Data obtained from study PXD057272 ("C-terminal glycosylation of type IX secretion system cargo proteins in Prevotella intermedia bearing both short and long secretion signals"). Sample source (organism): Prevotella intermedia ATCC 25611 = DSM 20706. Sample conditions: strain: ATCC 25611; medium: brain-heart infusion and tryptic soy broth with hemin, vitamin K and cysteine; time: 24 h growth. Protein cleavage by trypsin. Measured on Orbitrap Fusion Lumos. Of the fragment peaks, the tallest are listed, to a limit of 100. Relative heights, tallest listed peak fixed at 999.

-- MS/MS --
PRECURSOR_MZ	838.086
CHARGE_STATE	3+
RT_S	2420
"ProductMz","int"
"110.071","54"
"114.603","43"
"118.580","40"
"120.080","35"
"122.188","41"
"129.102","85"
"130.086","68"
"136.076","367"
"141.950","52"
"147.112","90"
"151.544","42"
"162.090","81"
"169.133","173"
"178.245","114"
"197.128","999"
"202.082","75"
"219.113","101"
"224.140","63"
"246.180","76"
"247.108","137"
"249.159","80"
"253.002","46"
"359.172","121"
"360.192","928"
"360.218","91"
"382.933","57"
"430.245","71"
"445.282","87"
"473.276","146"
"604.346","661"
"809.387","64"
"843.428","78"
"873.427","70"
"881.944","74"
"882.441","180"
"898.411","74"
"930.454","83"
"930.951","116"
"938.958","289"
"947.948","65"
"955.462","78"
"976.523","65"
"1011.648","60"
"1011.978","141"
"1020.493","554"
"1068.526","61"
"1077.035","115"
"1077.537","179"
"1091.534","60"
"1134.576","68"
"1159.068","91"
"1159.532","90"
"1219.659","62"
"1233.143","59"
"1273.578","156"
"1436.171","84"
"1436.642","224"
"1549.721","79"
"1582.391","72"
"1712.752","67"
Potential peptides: {"[Delta:H(2)C(2)]-LGYIYNSNDNLKDRTDPFNVK": "probable, 90%"}
Monoisotopic mass: 2511.2394 Da
Explained intensity: 68%
Residues whose order the peaks leave open: L1-G2, S7-L11, R14-D16, P17-F18
Peak labels:
* 147.112 = y1 +K
* 246.180 = y2 +V
* 360.218 = y3 +N
* 604.346 = y5 +PF
* 976.523 = y8 +RTD
* 1091.534 = y9 +D
* 1219.659 = y10 +K
* 881.944 = y15^2
* 938.958 = y16^2 +N
* 1020.493 = y17^2 +Y
* 197.128 = b2 +[Delta:H(2)C(2)]-LG
* 360.192 = b3 +Y
* 473.276 = b4 +I
* 1077.035 = b18^2
* 129.102 = y1-H2O
* 130.086 = y1-NH3
* 873.427 = y15-NH3^2
* 930.454 = y16-NH3^2
* 1011.978 = y17-NH3^2
* 169.133 = a2
* 445.282 = a4
* 202.082 = internal NS
* 359.172 = internal PFN
* 120.080 = F immonium
* 136.076 = Y immonium
* 930.951 = y16-NH3^2 isotope
* 1077.537 = b18^2 isotope